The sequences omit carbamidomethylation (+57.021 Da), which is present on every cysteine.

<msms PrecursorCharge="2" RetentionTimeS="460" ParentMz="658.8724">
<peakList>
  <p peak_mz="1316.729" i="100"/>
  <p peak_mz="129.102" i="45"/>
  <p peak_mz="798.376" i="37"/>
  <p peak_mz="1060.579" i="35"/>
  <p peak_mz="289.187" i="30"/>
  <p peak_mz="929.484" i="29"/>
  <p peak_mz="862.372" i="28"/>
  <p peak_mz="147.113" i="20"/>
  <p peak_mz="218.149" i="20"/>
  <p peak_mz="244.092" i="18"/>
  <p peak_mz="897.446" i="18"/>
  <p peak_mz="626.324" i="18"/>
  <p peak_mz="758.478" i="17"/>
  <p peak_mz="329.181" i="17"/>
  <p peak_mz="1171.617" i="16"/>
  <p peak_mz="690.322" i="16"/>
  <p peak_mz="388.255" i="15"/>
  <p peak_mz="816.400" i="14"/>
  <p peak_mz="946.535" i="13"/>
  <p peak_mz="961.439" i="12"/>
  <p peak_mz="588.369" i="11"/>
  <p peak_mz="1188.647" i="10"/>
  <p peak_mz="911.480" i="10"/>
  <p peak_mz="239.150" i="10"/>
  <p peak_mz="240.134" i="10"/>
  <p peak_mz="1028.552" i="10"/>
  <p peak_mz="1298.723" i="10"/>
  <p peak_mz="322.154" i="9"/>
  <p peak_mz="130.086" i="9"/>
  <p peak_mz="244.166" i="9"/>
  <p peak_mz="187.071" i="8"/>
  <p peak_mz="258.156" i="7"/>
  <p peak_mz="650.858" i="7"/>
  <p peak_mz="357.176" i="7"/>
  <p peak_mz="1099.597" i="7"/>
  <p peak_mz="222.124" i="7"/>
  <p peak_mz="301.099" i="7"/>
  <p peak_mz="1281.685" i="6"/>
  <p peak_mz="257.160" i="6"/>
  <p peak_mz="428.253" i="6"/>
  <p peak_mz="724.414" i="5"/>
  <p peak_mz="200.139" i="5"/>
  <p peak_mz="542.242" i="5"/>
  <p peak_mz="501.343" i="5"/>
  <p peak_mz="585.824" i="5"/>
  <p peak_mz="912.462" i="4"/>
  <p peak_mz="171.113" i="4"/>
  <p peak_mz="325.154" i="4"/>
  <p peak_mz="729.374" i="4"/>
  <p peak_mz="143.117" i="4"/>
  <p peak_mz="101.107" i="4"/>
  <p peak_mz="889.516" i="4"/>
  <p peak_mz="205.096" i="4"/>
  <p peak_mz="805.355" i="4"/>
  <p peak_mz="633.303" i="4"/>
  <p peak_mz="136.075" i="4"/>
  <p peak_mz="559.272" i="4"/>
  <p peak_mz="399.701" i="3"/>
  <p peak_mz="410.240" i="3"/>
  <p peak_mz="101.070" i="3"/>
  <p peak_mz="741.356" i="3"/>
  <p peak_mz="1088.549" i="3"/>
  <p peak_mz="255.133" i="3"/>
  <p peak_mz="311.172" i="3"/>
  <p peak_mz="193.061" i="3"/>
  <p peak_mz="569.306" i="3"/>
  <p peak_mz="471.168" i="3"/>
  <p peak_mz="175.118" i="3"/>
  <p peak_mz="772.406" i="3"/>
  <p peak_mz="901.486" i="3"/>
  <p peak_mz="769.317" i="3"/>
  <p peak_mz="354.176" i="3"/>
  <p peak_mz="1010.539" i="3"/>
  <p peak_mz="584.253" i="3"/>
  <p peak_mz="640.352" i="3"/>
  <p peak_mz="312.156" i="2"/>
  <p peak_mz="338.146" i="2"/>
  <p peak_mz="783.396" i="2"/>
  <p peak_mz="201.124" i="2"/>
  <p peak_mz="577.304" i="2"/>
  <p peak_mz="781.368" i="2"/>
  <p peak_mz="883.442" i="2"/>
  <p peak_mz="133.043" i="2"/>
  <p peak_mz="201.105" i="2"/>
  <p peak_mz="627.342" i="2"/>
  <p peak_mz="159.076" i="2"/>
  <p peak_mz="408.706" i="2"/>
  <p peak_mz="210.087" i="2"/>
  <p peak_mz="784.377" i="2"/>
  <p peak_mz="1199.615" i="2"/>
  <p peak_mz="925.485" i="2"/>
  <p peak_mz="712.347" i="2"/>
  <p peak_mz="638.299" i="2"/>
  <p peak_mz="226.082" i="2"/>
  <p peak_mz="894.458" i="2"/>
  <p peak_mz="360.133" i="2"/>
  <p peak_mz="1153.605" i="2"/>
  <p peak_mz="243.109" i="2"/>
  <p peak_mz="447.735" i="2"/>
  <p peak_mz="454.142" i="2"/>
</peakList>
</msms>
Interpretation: KQNGMGLSIVAAK [0.99]
Calculated monoisotopic mass: 1315.7282 Da
Error: +1.5 ppm
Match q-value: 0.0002
Labelled peaks: {"101.070": "Imm-Q", "101.107": "a1", "129.102": "y1-H2O", "130.086": "y1-NH3", "147.113": "y1", "200.139": "y2-H2O", "201.124": "y2-NH3", "218.149": "y2", "239.150": "b2-H2O", "240.134": "b2-NH3", "257.160": "b2", "289.187": "y3", "354.176": "b3-NH3", "360.133": "int. NGMG", "388.255": "y4", "399.701": "b8-H2O++", "408.706": "b8++", "501.343": "y5", "542.242": "b5-NH3", "559.272": "b5", "577.304": "b12-NH3++", "585.824": "b12++", "588.369": "y6", "712.347": "b7-NH3", "729.374": "b7", "758.478": "y8", "816.400": "b8", "889.516": "y9", "901.486": "a9", "911.480": "b9-H2O", "912.462": "b9-NH3", "929.484": "b9", "946.535": "y10", "1010.539": "b10-H2O", "1028.552": "b10", "1060.579": "y11", "1099.597": "b11", "1153.605": "b12-NH3", "1171.617": "y12-NH3", "1188.647": "y12", "1316.729": "parent"}

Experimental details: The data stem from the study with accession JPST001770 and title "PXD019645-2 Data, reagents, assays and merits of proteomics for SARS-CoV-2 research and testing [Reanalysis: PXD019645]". Peptides were produced with trypsin as the protease. Instrument for these spectra: Orbitrap Fusion Lumos.